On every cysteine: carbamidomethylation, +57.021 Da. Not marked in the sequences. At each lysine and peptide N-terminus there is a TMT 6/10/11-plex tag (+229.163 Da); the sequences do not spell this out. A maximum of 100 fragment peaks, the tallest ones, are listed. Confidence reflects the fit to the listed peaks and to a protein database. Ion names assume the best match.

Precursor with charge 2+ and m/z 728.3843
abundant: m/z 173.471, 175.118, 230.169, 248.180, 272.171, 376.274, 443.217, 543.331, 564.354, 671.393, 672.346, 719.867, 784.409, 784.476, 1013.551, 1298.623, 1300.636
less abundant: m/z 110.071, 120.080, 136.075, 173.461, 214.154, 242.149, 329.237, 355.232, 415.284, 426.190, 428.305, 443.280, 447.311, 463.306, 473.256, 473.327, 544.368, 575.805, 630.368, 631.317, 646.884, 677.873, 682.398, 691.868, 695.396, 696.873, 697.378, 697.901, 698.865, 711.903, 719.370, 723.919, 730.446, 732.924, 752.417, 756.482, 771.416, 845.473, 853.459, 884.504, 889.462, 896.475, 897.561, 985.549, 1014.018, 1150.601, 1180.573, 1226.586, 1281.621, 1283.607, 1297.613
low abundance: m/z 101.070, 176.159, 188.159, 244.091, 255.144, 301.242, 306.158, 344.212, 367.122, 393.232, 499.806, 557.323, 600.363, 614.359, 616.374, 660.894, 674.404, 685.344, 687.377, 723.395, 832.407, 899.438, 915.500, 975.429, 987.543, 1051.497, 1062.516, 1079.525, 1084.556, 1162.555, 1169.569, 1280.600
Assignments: 175.118 -> y1, 306.158 -> y2, 443.217 -> y3, 685.344 -> y5, 784.409 -> y6, 899.438 -> y7, 1169.569 -> y10, 344.212 -> b2, 443.280 -> b3, 557.323 -> b4, 672.346 -> b5, 771.416 -> b6, 884.504 -> b7, 1013.551 -> b8, 1150.601 -> b9, 575.805 -> b9^2, 426.190 -> y3-NH3, 415.284 -> a3, 985.549 -> a8, 719.370 -> precursor-H2O^2, 719.867 -> precursor-NH3^2, 110.071 -> Imm-H, 230.169 -> tag ion
Best hit: GGVNDVLEHMR (0.99)
Intensity explained: 32%
Cleavages seen: 10 of 10
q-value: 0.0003
Protein: Glucose-6-phosphate isomerase (CTHT_0035120, G0S6P5)
Order taken from the database: none

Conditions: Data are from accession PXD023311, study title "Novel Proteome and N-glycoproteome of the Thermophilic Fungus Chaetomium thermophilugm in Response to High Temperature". Derived from Thermochaetoides thermophila. Sample conditions: strain: CGMCC 3.17990; material: mycelium; medium: CCM medium; time: 3 days growth; temperature: 30, 50 and 55 °C mixed in one TMT set; fraction: 17. Proteolytic enzyme: trypsin. How were the spectra acquired? On Q Exactive Plus, using HCD.